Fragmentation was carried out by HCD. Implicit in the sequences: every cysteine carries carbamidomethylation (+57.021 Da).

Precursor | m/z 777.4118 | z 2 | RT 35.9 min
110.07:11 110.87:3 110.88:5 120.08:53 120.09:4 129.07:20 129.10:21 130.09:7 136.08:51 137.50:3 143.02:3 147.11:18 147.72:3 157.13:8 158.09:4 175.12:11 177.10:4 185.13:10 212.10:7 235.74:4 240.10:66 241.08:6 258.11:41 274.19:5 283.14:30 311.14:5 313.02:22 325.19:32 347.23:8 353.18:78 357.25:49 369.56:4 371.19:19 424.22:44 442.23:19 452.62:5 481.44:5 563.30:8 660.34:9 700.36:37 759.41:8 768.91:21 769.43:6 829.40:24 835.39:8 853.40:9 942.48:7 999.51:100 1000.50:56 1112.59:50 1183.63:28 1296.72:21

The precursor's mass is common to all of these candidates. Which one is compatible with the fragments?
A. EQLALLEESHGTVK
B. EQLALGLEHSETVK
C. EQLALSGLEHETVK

Final answer: B, EQLALGLEHSETVK. Matched b and y ions: 9 for A, 13 for B and 9 for C.

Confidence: confident
Ion assignments: 999.51 = y9 | 353.18 = b3-H2O | 240.10 = b2-H2O | 1112.59 = y10 | 424.22 = b4-H2O | 258.11 = b2 | 700.36 = y6 | 1183.63 = y11 | 829.40 = y7 | 1296.72 = y12 | 129.10 = y1-H2O | 442.23 = b4 | 371.19 = b3 | 147.11 = y1 | 110.07 = immonium H | 185.13 = int LA | 157.13 = int LA-CO | 563.30 = y5 | 347.23 = y3 | 942.48 = y8 | 130.09 = y1-NH3 | 241.08 = b2-NH3